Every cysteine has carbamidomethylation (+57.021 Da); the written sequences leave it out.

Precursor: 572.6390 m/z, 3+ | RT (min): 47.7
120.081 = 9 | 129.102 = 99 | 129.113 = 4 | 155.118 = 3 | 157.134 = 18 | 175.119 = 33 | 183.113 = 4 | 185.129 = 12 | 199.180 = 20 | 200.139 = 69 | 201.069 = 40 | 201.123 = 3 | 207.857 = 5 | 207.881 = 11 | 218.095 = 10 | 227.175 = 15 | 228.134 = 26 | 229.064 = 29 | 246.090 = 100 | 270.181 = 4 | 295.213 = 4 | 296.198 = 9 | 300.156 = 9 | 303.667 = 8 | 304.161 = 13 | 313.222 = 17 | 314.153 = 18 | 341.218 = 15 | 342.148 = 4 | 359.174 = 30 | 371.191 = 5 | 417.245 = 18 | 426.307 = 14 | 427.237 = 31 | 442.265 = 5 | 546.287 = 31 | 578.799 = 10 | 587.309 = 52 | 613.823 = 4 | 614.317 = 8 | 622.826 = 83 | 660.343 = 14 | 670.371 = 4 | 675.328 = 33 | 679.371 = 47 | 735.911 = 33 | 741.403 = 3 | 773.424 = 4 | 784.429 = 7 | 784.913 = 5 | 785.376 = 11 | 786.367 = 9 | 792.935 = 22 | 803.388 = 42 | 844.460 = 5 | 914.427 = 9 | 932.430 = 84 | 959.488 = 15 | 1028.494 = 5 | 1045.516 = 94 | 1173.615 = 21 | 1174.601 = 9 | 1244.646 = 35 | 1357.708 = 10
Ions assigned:
246.090 → b2
1045.516 → y8
932.430 → y7
622.826 → y10²⁺
200.139 → internal AK
587.309 → y9²⁺
679.371 → y11²⁺
803.388 → y6
1244.646 → y10
675.328 → y5
735.911 → y12²⁺
175.119 → y1
546.287 → y4
359.174 → b3
229.064 → b2-NH3
228.134 → internal NL
792.935 → y13²⁺
1173.615 → y9
199.180 → internal LI-CO
417.245 → y3
157.134 → internal IA-CO
313.222 → internal IAK
341.218 → internal NLI
227.175 → internal LI
426.307 → internal LIAK
304.161 → y2
185.129 → internal IA
785.376 → y6-H2O
578.799 → y9-NH3²⁺
218.095 → a2
914.427 → y7-H2O
786.367 → y6-NH3
614.317 → y10-NH3²⁺
371.191 → internal LEQ
1028.494 → y8-NH3
442.265 → internal AKLE
613.823 → y10-H2O²⁺
129.113 → R immonium
342.148 → b3-NH3
Putative peptide: MNLIAKLEQEEIER (very strong)
Modifications: none; Elemental formula: C73H126N20O25S; Calculated mass: 1714.8924 Da; Share of listed intensity explained: 77%; Bonds covered: 13 of 13; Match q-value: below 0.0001; Order not shown by the fragments: none

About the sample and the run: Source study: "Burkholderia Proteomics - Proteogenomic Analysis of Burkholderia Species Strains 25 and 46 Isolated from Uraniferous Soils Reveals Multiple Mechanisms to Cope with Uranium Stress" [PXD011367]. The biological source of the sample is Burkholderia sp. H5.7(2011). Protease for the digest: trypsin. What were the spectra measured on? Q Exactive.